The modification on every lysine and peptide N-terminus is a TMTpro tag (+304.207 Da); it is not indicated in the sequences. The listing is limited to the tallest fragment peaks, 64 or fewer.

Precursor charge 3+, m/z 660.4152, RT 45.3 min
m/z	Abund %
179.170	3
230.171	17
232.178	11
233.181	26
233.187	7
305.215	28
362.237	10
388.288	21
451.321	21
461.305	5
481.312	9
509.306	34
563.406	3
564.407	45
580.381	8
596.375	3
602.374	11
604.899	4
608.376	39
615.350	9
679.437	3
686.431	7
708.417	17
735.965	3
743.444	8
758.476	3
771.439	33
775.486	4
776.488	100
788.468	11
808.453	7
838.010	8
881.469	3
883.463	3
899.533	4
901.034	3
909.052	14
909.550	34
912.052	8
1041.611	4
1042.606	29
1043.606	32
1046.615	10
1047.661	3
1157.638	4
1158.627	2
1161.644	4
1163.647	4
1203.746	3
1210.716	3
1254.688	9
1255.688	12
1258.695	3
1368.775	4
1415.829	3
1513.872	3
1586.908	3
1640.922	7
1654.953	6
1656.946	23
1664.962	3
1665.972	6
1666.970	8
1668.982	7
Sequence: GFVYKPDLK
Estimated confidence: high
Other contenders: none in contention
Precursor error: +8.3 ppm | Bonds covered: 8 of 8 | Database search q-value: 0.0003 | Source protein: Fibrillin-1 (Fbn1, Q61554) | Organism: Mus musculus | Observed mass: 1978.224 Da | Residues the ladder does not order: none
Explained peaks:
451.321,y1
564.407,y2
679.437,y3
776.488,y4
604.899,y5(2+)
686.431,y6(2+)
735.965,y7(2+)
362.237,b1
509.306,b2
608.376,b3
771.439,b4
1203.746,b5
602.374,b5(2+)
1415.829,b7
708.417,b7(2+)
758.476,y4-18
481.312,a2
580.381,a3
743.444,a4
596.375,internal YK
808.453,internal YKPD
305.215,intact tag

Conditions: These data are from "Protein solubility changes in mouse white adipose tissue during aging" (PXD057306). This one is from Mus musculus. Sample details: run type: fraction series; material: white adipose tissue; fraction: basic pH reverse phase fraction 40. The protein sample was treated with trypsin for digestion. The instrument was Q Exactive HF, and the fragmentation method was HCD.